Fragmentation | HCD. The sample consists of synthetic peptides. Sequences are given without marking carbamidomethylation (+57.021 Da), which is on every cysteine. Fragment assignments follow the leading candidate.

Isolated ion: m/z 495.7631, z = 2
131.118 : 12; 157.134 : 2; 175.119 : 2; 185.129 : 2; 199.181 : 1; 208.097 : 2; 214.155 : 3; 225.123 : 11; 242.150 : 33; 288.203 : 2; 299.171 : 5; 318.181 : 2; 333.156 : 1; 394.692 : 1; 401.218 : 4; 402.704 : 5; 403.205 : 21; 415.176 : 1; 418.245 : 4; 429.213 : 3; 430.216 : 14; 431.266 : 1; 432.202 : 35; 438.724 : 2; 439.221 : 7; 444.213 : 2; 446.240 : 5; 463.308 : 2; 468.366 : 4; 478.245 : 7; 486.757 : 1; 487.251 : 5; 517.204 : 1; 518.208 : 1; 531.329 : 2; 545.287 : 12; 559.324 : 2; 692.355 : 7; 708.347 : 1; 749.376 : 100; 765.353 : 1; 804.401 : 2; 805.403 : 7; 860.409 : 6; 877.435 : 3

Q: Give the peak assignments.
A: [(175.119, "y1 +R"), (432.202, "y3 +PC"), (545.287, "y4 +I"), (692.355, "y5 +F"), (749.376, "y6 +G"), (877.435, "y7 +Q"), (439.221, "y7^2"), (242.150, "b2 +LQ"), (299.171, "b3 +G"), (446.240, "b4 +F"), (559.324, "b5 +I"), (415.176, "y3-NH3"), (860.409, "y7-NH3"), (225.123, "b2-NH3"), (429.213, "b4-NH3"), (214.155, "a2"), (418.245, "a4"), (531.329, "a5"), (486.757, "p-H2O^2"), (487.251, "p-NH3^2"), (318.181, "GFI internal"), (333.156, "QGF internal")]

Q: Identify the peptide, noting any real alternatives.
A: LQGFIPCR
Posterior probability: 0.99

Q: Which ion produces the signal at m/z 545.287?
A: mz=545.287; ion=y4; description=the last 4 residues (IPCR), charge 1+

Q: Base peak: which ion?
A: Ion y6 is the peak at m/z 749.376: the last 6 residues (GFIPCR), charge 1+.